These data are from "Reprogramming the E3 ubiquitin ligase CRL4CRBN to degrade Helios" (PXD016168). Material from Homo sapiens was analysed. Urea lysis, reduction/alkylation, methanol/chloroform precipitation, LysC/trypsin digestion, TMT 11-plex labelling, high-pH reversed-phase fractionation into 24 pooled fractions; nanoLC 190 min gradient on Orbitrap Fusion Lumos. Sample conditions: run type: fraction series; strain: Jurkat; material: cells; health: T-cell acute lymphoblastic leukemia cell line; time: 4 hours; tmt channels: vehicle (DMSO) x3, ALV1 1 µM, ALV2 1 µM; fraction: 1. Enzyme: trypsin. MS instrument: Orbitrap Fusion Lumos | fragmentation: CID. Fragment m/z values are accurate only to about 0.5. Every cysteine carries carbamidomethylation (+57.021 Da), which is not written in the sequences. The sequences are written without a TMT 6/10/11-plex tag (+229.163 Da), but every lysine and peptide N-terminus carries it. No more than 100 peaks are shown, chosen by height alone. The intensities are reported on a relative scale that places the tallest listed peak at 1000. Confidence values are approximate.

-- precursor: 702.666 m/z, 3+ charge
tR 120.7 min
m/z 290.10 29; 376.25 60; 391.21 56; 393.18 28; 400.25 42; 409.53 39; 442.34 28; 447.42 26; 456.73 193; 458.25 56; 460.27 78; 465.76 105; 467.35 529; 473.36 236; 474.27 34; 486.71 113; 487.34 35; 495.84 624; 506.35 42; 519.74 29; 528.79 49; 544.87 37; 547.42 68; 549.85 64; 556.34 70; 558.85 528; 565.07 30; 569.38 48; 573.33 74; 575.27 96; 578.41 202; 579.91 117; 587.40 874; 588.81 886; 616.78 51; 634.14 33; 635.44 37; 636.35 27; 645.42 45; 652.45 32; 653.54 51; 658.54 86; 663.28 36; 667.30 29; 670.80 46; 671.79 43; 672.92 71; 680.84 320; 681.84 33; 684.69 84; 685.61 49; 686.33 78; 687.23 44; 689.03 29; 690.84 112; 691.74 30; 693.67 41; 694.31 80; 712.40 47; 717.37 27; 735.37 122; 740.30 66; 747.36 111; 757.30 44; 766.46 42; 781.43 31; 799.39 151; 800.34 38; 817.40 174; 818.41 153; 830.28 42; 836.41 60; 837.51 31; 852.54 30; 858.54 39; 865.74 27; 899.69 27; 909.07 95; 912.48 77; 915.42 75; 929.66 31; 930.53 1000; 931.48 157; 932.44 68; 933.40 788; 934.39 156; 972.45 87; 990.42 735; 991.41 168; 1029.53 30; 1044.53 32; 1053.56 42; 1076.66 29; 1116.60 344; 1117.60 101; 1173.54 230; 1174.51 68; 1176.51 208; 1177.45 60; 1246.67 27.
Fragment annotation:
ion	m/z
y(2)	290.10
y(4)	460.27
y(5)	575.27
y(6)	735.37
y(7)	836.41
y(8)	933.40
y(8)(2+)	467.35
y(9)	990.42
y(9)(2+)	495.84
y(10)	1176.51
y(10)(2+)	588.81
y(11)(2+)	645.42
b(1)	393.18
b(2)	556.34
b(5)	817.40
b(6)	930.53
b(6)(2+)	465.76
b(7)	1116.60
b(7)(2+)	558.85
b(8)	1173.54
b(8)(2+)	587.40
b(14)(2+)	909.07
y(9)-H2O	972.45
y(9)-H2O(2+)	486.71
y(10)-H2O(2+)	579.91
b(4)-H2O	712.40
b(5)-H2O	799.39
b(6)-H2O	912.48
b(8)-H2O(2+)	578.41
b(5)-H2O+i	800.34
y(7)+i	837.51
b(6)+i	931.48
y(8)+i	934.39
y(9)+i	991.41
b(7)+i	1117.60
b(8)+i	1174.51
y(10)+i	1177.45
Candidate: YYSSSIWGPTCDGLDR [0.99]
Calculated mass: 2104.9727 Da
Matched intensity: 72%
Backbone bonds with an ion: 11 of 15
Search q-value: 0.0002
Order taken from the database: G13-L14, D15-R16